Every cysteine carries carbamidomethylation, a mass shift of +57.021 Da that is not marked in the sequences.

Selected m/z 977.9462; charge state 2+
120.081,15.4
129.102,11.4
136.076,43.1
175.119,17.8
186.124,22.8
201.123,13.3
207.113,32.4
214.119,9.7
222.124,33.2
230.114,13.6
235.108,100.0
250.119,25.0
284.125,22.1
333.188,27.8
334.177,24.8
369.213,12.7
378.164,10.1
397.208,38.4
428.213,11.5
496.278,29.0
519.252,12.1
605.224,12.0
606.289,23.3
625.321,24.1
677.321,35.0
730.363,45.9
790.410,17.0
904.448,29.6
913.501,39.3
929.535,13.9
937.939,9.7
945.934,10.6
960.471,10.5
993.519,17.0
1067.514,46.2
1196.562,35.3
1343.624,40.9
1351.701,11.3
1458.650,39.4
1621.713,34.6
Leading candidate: YAVYDFEYNLASGEGTR
Chance of being right: 99%
Modified residues: none
Bond coverage: 13 of 16
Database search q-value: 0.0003
Source protein: Cofilin (COF1, A0ABP0D9T0)
Precursor neutral mass: 1953.878 Da
Order not fixed by the main ion series: Y1-A2, G13-E14, G15-T16
Peak identities: 175.119 y1, 333.188 y3, 519.252 y5, 606.289 y6, 677.321 y7, 790.410 y8, 904.448 y9, 1067.514 y10, 1196.562 y11, 1343.624 y12, 1458.650 y13, 1621.713 y14, 235.108 b2, 334.177 b3, 207.113 a2, 378.164 internal VYD, 120.081 imm F, 136.076 imm Y

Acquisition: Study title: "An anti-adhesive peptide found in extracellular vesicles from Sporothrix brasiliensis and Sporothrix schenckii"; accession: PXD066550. The origin of the sample is Sporothrix sp. enzyme=trypsin. Instrument = Orbitrap Exploris 480; fragmentation = HCD.